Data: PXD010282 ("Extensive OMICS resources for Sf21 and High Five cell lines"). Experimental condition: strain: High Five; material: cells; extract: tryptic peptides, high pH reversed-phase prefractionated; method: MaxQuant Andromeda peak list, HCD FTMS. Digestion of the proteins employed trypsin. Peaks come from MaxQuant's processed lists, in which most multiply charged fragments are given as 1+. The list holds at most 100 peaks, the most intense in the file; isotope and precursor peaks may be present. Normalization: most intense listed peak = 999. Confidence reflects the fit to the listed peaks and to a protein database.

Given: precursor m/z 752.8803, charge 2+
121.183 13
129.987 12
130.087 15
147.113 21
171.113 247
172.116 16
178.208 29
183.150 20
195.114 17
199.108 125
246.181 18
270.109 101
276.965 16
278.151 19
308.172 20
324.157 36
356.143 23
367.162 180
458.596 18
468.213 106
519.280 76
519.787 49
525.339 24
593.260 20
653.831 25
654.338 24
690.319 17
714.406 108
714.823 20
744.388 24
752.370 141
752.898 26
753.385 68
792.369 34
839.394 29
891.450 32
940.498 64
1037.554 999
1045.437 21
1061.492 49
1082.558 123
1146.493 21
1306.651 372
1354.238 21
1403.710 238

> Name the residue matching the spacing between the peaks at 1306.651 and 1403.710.
Observed difference: 97.059. Matching residue: proline (P). Residue mass: 97.053.

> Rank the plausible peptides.
TPPGDPPEPEELVK, probability 99%

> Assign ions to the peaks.
- 130.087: y1-17
- 147.113: y1
- 171.113: a2
- 172.116: a2 isotope
- 195.114: PP internal
- 199.108: b2
- 246.181: y2
- 270.109: PGD internal
- 278.151: b3-18
- 324.157: PPE internal
- 356.143: EPE internal
- 367.162: PPGD internal
- 468.213: b5
- 519.280: y9^2+
- 593.260: PGDPPE internal
- 653.831: y12^2+
- 654.338: y12^2+ isotope
- 714.406: y6
- 940.498: y8
- 1037.554: y9
- 1146.493: b11
- 1306.651: y12
- 1403.710: y13

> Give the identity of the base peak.
m/z 1037.554 represents y9, namely the last 9 residues (PPEPEELVK), charge 1+.

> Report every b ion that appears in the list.
b2, b5 and b11.

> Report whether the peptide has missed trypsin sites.
No, none.

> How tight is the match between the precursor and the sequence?
Calculated m/z 752.8801 implies an error of +0.2 ppm.